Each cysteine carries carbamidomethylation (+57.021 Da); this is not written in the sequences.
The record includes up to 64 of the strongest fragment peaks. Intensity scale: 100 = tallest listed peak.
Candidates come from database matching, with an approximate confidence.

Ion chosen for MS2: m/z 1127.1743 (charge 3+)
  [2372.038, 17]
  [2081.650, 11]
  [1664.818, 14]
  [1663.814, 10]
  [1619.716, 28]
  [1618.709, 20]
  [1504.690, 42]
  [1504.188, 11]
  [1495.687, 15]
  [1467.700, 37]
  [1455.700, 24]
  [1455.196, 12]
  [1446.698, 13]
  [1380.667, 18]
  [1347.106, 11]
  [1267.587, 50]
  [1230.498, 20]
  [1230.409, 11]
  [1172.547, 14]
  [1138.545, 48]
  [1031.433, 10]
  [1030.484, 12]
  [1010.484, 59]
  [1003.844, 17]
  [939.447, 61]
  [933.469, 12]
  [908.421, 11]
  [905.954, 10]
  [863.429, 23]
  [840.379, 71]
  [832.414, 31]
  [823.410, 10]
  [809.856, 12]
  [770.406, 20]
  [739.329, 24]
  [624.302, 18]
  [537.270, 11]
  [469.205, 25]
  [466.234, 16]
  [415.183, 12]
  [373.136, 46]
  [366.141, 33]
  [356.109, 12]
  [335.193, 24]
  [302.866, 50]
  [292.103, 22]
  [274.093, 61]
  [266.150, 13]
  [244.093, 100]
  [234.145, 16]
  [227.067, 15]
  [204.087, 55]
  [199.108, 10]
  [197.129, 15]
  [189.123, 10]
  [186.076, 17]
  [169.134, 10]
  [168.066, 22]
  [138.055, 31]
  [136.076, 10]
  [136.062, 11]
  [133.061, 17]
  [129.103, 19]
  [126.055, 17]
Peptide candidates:
  DQEPTTDMLKQDS(ph)FPVSLEQAVTDSAMTSK: 75%
  DQEPTT(ph)DMLKQDSFPVSLEQAVTDSAMTSK: 15%
  DQEPT(ph)TDMLKQDSFPVSLEQAVTDSAMTSK: 5%
Source protein: Microtubule-associated protein 2 (MAP2, P11137) | Protein positions: 486-515 | Observed mass: 3378.501 Da
Fragment assignments under the best match: 129.103 = y1-18; 169.134 = int PV-28; 197.129 = int PV; 199.108 = int PT; 227.067 = b2-17; 234.145 = y2; 244.093 = b2; 335.193 = y3; 356.109 = b3-17; 373.136 = b3; 415.183 = int PTTD; 466.234 = y4; 537.270 = y5; 624.302 = y6; 739.329 = y7; 809.856 = b14-98^2; 823.410 = y16-18^2; 832.414 = y16^2; 840.379 = y8; 905.954 = y17^2; 939.447 = y9; 1010.484 = y10; 1031.433 = b9; 1138.545 = y11; 1267.587 = y12; 1380.667 = y13; 1455.196 = y27-98^2; 1455.700 = y27-98^2 13C; 1467.700 = y14; 1495.687 = y27-17^2; 1504.188 = y27^2; 1618.709 = b14-98; 1619.716 = b14-98 13C; 1663.814 = y16; 1664.818 = y16 13C

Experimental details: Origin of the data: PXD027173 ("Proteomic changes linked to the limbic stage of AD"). Sampled organism(s): Homo sapiens. Sample details: material: brain tissue, entorhinal cortex; clinical group: Alzheimer's disease (Braak stage III-IV); extract: Fe(III)-IMAC phosphopeptide enrichment. Proteins were cut into peptides with trypsin. MS instrument: Q Exactive HF | fragmentation: HCD.